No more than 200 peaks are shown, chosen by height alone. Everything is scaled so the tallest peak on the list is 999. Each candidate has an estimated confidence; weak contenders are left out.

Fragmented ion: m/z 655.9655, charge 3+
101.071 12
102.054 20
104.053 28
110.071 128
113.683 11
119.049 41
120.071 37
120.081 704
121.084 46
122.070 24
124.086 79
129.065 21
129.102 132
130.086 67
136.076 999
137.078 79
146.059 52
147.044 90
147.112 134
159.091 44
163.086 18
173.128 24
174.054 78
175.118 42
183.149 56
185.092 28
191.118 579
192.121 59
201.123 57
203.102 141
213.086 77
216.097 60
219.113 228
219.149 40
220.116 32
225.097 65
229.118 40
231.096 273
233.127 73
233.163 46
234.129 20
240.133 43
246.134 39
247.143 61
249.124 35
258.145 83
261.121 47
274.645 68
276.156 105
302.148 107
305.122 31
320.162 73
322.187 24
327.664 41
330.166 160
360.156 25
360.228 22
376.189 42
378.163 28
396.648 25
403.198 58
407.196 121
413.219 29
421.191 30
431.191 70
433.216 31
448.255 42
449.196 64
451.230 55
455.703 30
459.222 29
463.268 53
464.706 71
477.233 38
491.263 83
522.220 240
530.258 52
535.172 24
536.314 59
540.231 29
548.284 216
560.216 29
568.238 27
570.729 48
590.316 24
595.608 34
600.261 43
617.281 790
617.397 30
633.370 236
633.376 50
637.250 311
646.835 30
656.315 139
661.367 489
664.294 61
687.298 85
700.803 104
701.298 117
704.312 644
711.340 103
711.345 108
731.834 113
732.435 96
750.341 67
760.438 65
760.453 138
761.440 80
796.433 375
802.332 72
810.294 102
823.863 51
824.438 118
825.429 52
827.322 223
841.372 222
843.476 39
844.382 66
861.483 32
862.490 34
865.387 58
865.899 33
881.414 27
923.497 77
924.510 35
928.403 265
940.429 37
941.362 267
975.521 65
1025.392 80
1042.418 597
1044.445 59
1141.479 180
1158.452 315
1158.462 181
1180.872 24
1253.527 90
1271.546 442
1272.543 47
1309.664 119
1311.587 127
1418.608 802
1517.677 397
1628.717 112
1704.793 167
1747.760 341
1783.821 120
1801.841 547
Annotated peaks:
175.118: y1
225.097: y3^2+
617.281: y5
704.312: y6
841.372: y7
421.191: y7^2+
928.403: y8
464.706: y8^2+
522.220: y9^2+
1158.462: y10
1271.546: y11
1418.608: y12
823.863: y14^2+
1747.760: y15
219.113: b2
320.162: b3
1517.677: b14
455.703: y8-18^2+
570.729: y10-18^2+
1253.527: y11-18
700.803: y12-18^2+
701.298: y12-17^2+
1628.717: y14-18
865.387: y15-18^2+
302.148: b3-18
431.191: b4-18
530.258: b5-18
750.341: b14-18^2+
191.118: a2
185.092: internal SP
201.123: internal EV-28
203.102: internal TE-28
213.086: internal TE-18
219.149: internal VF-28
229.118: internal EV
231.096: internal TE
247.143: internal VF
249.124: internal FT
330.166: internal TEV
360.156: internal FTE-18
360.228: internal VFL
376.189: internal EVF
378.163: internal FTE
477.233: internal FTEV
102.054: immonium E
110.071: immonium H
120.081: immonium F
121.084: immonium F 13C
192.121: a2 13C
220.116: b2 13C
1272.543: y11 13C
Peptide call: AFTEVFLDDSHSPANC[Carbamidomethyl]R 99%
Mods: carbamidomethylation on C16 | Error: +3.0 ppm | Bonds covered: 12 of 16 | Measured neutral mass: 1964.875 Da

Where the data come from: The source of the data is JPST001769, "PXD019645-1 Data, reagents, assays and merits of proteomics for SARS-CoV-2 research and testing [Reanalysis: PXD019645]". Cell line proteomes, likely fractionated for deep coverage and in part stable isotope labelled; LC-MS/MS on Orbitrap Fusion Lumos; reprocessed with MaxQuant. The digesting enzyme was trypsin. Instrument | Orbitrap Fusion Lumos.